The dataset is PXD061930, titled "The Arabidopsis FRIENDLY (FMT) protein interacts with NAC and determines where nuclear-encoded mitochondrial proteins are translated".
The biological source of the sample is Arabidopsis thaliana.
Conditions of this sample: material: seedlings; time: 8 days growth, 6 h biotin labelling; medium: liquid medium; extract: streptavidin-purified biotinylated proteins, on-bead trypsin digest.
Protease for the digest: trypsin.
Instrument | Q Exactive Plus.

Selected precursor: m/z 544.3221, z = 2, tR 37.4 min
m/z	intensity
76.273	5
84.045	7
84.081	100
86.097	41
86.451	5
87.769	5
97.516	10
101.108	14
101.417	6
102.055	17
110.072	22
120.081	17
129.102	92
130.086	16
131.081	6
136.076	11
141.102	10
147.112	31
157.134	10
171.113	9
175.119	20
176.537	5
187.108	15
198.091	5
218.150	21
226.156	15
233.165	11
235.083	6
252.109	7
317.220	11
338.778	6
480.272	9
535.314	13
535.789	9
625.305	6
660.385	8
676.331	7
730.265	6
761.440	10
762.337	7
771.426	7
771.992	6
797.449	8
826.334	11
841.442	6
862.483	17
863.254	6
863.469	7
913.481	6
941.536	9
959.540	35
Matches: {"KPTTLTEVAK": "99%"}
Modified residues: none
Molecular formula: C48H86N12O16
Monoisotopic mass: 1086.6285 Da
Intensity explained: 63%
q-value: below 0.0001
Residues whose order the peaks leave open: L5-E7
Fragment assignments: imm. E-H2O at 84.045 | imm. K-NH3 at 84.081 | imm. L/I at 86.097 | a1+ at 101.108 | imm. E at 102.055 | y1-H2O+ at 129.102 | y1-NH3+ at 130.086 | y1+ at 147.112 | y2+ at 218.150 | b2+ at 226.156 | y3+ at 317.220 | y9++ at 480.272 | parent-H2O++ at 535.314 | y6+ at 660.385 | y7+ at 761.440 | b7+ at 771.426 | y8+ at 862.483 | b9+ at 941.536 | y9+ at 959.540